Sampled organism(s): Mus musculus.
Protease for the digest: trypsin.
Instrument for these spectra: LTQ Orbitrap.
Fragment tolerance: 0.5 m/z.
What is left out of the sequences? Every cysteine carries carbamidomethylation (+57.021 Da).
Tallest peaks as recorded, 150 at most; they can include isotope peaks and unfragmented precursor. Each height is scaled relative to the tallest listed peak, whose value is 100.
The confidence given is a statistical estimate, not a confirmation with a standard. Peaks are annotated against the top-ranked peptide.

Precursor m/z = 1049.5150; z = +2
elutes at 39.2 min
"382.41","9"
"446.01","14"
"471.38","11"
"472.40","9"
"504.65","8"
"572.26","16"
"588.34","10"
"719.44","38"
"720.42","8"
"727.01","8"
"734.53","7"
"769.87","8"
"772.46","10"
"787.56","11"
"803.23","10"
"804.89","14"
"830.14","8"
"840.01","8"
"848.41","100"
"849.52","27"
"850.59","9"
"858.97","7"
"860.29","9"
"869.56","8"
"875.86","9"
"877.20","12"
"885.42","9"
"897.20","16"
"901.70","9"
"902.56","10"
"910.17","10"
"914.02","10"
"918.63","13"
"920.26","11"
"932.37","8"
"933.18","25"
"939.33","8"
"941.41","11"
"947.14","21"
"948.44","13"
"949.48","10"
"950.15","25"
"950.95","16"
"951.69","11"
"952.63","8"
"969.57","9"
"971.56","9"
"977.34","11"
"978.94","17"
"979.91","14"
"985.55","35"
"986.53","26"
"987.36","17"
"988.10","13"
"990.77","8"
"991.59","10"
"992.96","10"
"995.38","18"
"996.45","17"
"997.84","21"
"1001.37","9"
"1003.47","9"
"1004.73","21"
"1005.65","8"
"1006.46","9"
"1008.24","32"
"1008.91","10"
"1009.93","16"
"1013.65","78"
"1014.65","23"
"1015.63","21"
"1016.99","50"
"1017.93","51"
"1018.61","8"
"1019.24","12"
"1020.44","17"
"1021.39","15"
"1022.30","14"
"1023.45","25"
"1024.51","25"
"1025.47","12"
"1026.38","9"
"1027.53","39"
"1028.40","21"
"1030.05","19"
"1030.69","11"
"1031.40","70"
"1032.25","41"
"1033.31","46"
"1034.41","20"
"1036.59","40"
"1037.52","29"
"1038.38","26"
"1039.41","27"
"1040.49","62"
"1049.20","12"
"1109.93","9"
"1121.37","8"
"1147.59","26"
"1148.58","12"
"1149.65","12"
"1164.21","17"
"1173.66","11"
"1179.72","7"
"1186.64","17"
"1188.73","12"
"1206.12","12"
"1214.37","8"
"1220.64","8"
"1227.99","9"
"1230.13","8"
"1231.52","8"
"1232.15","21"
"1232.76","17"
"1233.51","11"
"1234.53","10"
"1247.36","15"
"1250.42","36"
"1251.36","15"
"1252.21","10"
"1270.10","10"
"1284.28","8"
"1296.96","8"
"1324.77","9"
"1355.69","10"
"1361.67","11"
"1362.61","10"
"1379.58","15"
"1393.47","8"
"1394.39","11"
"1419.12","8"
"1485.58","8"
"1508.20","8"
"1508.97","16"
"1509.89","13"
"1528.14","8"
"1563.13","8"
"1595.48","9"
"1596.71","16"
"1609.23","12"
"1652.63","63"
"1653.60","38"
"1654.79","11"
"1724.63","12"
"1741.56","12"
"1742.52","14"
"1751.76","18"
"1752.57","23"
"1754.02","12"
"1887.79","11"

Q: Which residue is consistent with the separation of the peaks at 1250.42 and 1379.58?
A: Taking the difference yields 129.16, in agreement with glutamate (E), residue mass 129.04.

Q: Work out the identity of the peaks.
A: y4 471.38; y6 719.44; y7 848.41; y10 1147.59; y12 1393.47; y15 1652.63; y16 1751.76; y17^2 950.15; y18^2 985.55; b5 446.01; b13 1250.42; b14 1379.58; b14-H2O 1361.67; b17-NH3 1724.63; y5 or b7-H2O 572.26; precursor-H2O^2 1040.49; y6 M+1 720.42; y7 M+1 849.52; y10 M+1 1148.58; b13 M+1 1251.36; b14-H2O M+1 1362.61; y15 M+1 1653.60; y16 M+1 1752.57

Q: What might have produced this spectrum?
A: GAAM[Oxidation]VGSDM[Oxidation]VVTVEFTNPLK - 99%

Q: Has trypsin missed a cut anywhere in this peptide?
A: Missed sites: 0.

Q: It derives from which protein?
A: Coagulation factor XIII A chain (F13a1, Q8BH61), residues 639 to 658.

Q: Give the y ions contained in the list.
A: y4, y6, y7, y10, y12, y15, y16, y17 and y18.

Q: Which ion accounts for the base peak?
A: Peak at m/z 848.41, assigned y7: the last 7 residues (EFTNPLK), charge 1+.